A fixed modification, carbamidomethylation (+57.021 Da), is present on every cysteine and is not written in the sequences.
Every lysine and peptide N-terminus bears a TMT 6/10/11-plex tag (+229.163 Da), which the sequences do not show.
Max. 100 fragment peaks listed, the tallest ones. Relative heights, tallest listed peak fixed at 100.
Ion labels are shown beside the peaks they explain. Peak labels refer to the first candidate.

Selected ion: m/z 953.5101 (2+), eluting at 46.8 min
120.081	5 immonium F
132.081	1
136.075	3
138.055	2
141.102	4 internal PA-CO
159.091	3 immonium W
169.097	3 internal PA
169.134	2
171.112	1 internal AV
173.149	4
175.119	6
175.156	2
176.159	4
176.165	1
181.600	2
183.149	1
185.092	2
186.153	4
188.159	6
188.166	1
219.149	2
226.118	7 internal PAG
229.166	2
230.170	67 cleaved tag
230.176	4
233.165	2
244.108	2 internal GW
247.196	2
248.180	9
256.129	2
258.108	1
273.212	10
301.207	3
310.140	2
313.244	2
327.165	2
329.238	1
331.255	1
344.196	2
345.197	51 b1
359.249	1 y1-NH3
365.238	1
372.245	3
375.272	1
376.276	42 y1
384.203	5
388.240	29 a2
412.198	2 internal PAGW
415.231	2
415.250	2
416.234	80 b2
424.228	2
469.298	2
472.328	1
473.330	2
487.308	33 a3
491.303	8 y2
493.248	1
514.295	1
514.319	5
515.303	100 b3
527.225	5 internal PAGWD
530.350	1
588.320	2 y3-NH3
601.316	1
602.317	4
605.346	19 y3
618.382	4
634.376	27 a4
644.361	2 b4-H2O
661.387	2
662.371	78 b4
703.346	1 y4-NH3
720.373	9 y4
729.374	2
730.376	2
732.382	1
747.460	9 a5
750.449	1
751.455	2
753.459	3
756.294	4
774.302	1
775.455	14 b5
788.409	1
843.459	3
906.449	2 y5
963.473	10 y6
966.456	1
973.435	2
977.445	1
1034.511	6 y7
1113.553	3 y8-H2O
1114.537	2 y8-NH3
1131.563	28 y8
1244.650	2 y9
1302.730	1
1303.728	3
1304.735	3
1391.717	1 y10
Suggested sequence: DAVFIPAGWDNDK (confidence 0.99)
Modified residues: only the fixed ones
Calculated mass: 1905.0038 Da
Error: +1.0 ppm
Matched intensity: 80%
Backbone bonds with an ion: 12 of 12
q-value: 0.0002
From protein: Cytoplasmic dynein 1 light intermediate chain 1 (Dync1li1, Q9QXU8)
Residues: 319-331
Organism: Rattus norvegicus

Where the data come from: Biological source: Rattus norvegicus. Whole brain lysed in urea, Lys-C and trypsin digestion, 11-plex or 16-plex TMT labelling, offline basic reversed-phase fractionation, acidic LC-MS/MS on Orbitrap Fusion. Recorded for this sample: material: whole brain. Proteolytic enzyme: trypsin. Fragmentation was carried out by HCD, with Orbitrap Fusion as the instrument.